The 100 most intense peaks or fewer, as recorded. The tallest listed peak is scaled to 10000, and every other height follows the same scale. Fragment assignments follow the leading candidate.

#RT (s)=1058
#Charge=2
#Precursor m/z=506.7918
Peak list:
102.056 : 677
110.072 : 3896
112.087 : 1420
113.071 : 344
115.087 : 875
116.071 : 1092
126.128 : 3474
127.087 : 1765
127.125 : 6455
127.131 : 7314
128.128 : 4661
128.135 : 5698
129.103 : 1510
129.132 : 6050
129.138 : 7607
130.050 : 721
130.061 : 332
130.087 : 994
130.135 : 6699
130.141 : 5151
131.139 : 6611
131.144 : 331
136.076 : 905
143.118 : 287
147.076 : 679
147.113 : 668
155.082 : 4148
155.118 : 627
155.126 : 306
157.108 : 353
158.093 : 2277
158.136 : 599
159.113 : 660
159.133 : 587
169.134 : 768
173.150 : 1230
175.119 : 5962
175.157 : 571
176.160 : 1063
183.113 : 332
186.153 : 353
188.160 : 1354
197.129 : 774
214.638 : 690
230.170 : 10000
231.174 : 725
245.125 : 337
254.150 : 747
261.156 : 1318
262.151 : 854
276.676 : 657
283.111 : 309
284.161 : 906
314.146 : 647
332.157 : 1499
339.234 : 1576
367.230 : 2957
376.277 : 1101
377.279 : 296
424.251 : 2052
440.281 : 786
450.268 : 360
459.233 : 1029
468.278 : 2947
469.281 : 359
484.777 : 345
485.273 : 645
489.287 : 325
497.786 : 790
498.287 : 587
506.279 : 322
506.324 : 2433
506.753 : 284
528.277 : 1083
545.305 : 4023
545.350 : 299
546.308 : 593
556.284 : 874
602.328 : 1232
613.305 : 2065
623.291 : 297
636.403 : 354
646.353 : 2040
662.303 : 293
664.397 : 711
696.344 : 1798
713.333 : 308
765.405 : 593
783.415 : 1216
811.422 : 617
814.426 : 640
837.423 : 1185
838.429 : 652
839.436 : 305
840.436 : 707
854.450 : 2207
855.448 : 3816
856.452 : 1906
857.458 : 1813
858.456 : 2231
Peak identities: 175.119 (y1), 262.151 (y2), 545.305 (y5), 646.353 (y6), 367.230 (b1), 468.278 (b2), 664.397 (b4), 157.108 (y1-H2O), 158.093 (y1-NH3), 245.125 (y2-NH3), 332.157 (y3-NH3), 528.277 (y5-NH3), 450.268 (b2-H2O), 339.234 (a1), 440.281 (a2), 636.403 (a4), 497.786 (precursor-H2O++), 284.161 (internal-PVS), 110.072 (imm(H)), 112.087 (imm(R-NH3)), 230.170 (intact tag), 126.128 (reporter ion), 127.125 (reporter ion), 127.131 (reporter ion), 128.128 (reporter ion), 128.135 (reporter ion), 129.132 (reporter ion), 129.138 (reporter ion), 130.135 (reporter ion), 130.141 (reporter ion), 131.139 (reporter ion), 131.144 (reporter ion), 231.174 (intact tag iso1), 469.281 (b2 iso1), 498.287 (precursor-H2O++ iso1), 546.308 (y5 iso1)
Peptide matches:
  [+229.1629]-HTPVSSR, probability 0.95
Modifications: a TMT 6/10/11-plex tag on the N-terminus
Elemental formula: C40[13C]4H74N13[15N]O13
Theoretical neutral mass: 1011.5664 Da
Precursor error: +2.6 ppm
Intensity explained: 63%
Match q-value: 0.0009
Protein: SEC23-interacting protein (Sec23ip, Q6NZC7)
Location: 181-187
Residues whose order the peaks leave open: P3-V4

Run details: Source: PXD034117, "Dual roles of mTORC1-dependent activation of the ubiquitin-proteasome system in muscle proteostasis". Origin (species): Mus musculus. Sample details: material: skeletal muscle. Cleaved with trypsin. The instrument was Q Exactive HF.